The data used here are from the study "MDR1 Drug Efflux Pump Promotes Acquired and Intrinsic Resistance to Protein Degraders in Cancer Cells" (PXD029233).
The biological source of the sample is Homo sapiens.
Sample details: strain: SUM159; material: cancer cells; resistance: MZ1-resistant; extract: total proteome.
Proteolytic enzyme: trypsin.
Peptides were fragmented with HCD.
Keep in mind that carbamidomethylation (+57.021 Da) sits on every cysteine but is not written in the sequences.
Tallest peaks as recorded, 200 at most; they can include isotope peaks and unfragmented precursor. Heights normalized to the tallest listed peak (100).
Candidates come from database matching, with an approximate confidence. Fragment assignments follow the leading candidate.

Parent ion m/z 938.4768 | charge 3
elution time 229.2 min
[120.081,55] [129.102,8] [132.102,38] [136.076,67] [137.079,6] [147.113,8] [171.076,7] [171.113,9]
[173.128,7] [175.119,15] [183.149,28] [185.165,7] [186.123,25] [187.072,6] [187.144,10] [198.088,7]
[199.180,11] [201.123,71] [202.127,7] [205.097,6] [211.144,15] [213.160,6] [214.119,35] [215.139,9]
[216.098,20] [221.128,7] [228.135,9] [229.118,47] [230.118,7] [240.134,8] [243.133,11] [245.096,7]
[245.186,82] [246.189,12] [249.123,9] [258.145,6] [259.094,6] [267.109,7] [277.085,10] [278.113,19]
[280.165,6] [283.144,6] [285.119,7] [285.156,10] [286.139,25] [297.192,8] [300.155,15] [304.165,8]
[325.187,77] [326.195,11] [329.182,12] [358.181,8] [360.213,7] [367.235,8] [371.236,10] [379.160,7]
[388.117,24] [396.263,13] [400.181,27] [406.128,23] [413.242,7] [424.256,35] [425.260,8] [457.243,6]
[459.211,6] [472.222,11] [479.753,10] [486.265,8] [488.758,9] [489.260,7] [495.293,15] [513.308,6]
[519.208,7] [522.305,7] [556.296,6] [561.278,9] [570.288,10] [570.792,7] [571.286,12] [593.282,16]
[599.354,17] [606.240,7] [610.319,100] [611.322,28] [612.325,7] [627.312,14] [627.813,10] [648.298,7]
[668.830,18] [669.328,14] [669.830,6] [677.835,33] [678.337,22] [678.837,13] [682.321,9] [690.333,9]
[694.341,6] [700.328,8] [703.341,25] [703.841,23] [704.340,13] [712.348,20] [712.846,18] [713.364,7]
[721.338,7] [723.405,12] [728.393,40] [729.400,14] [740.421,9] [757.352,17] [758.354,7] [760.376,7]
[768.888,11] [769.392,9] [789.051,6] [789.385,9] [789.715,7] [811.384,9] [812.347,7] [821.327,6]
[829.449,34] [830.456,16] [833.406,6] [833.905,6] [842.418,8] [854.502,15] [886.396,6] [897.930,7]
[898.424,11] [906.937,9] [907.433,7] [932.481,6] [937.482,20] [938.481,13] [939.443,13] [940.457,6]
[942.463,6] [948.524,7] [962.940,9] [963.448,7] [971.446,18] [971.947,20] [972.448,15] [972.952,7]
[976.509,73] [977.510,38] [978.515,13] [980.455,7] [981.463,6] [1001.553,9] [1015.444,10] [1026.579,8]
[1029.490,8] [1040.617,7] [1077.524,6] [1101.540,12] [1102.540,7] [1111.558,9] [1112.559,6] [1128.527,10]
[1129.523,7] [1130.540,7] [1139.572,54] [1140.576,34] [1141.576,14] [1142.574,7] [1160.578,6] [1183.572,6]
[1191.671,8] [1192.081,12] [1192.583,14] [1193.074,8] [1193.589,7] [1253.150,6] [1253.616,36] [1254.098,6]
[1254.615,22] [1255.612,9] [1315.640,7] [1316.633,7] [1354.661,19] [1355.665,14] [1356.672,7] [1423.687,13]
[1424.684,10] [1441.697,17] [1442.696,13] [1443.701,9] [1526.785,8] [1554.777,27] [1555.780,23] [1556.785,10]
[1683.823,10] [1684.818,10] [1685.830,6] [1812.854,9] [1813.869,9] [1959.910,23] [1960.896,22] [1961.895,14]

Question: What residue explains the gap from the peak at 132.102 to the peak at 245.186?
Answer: The peaks are 113.084 apart, matching leucine or isoleucine (L/I) with residue mass 113.084.

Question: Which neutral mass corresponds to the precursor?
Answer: In daltons, 2812.409, from (m/z − 1.00728) × 3.

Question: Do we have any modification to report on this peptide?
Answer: Yes. On the peptide: oxidation on M16.

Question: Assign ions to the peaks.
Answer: 132.102 (y1 +I), 245.186 (y2 +L), 360.213 (y3 +D), 854.502 (y8), 215.139 (b2 +TL), 371.236 (b3 +R), 186.123 (b3(2+)), 486.265 (b4 +D), 599.354 (b5 +I), 728.393 (b6 +E), 829.449 (b7 +T), 976.509 (b8 +F), 488.758 (b8(2+)), 1139.572 (b9 +Y), 570.288 (b9(2+)), 1253.616 (b10 +N), 627.312 (b10(2+)), 1354.661 (b11 +T), 677.835 (b11(2+)), 1441.697 (b12 +S), 1554.777 (b13 +I), 1683.823 (b14 +E), 842.418 (b14(2+)), 1812.854 (b15 +E), 906.937 (b15(2+)), 1959.910 (b16 +M(ox)), 980.455 (b16(2+)), 1192.081 (b20(2+)), 413.242 (y4-H2O), 740.421 (y7-NH3), 479.753 (b8-H2O(2+)), 668.830 (b11-H2O(2+)), 1423.687 (b12-H2O), 712.348 (b12-H2O(2+)), 768.888 (b13-H2O(2+)), 833.406 (b14-H2O(2+)), 897.930 (b15-H2O(2+)), 898.424 (b15-NH3(2+)), 971.446 (b16-H2O(2+)), 1183.572 (b20-NH3(2+)), 187.144 (a2), 1526.785 (a13), 171.113 (VA internal), 173.128 (SI-CO internal), 183.149 (PL-CO internal), 187.072 (AD internal), 198.088 (NT-H2O internal), 201.123 (SI internal), 211.144 (PL internal), 214.119 (NV internal), 216.098 (NT internal), 221.128 (TF-CO internal), 228.135 (LN internal), 229.118 (DI internal), 243.133 (IE internal), 245.096 (M(ox)P internal), 249.123 (TF internal), 259.094 (EE internal), 277.085 (EM(ox) internal), 278.113 (YN internal), 285.156 (NVA internal), 286.139 (VAD internal), 300.155 (ADL internal), 325.187 (PLN internal), 358.181 (M(ox)PL internal), 379.160 (YNT internal), 388.117 (EEM(ox)-H2O internal), 400.181 (NVAD internal), 406.128 (EEM(ox) internal), 424.256 (PLNV internal), 459.211 (DIET internal), 472.222 (M(ox)PLN internal), 495.293 (PLNVA internal), 519.208 (IEEM(ox) internal), 610.319 (PLNVAD internal), 120.081 (imm. F), 136.076 (imm. Y), 137.079 (imm. Y iso1), 202.127 (SI internal iso1), 246.189 (y2 iso1), 425.260 (PLNV internal iso1), 489.260 (b8(2+) iso1), 570.792 (b9(2+) iso1), 611.322 (PLNVAD internal iso1), 612.325 (PLNVAD internal iso2), 627.813 (b10(2+) iso1), 669.328 (b11-H2O(2+) iso1), 669.830 (b11-H2O(2+) iso2), 678.337 (b11(2+) iso1), 678.837 (b11(2+) iso2), 712.846 (b12-H2O(2+) iso1), 729.400 (b6 iso1), 769.392 (b13-H2O(2+) iso1), 830.456 (b7 iso1), 833.905 (b14-H2O(2+) iso1), 907.433 (b15(2+) iso1), 971.947 (b16-H2O(2+) iso1), 972.448 (b16-H2O(2+) iso2), 972.952 (b16-H2O(2+) iso3), 977.510 (b8 iso1), 978.515 (b8 iso2), 1140.576 (b9 iso1), 1141.576 (b9 iso2), 1142.574 (b9 iso3), 1192.583 (b20(2+) iso1), 1254.615 (b10 iso1), 1255.612 (b10 iso2), 1355.665 (b11 iso1), 1356.672 (b11 iso2), 1424.684 (b12-H2O iso1), 1442.696 (b12 iso1), 1443.701 (b12 iso2), 1555.780 (b13 iso1), 1556.785 (b13 iso2), 1684.818 (b14 iso1), 1685.830 (b14 iso2), 1813.869 (b15 iso1), 1960.896 (b16 iso1), 1961.895 (b16 iso2)

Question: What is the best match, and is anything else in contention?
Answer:
1. TLRDIETFYNTSIEEM(ox)PLNVADLI - 0.90

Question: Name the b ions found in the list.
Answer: b2, b3, b4, b5, b6, b7, b8, b9, b10, b11, b12, b13, b14, b15, b16 and b20.

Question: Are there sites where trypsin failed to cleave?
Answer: The count is 1, after R3.

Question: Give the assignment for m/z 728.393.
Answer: The ion observed at m/z 728.393 is b6. It represents the first 6 residues (TLRDIE), charge 1+.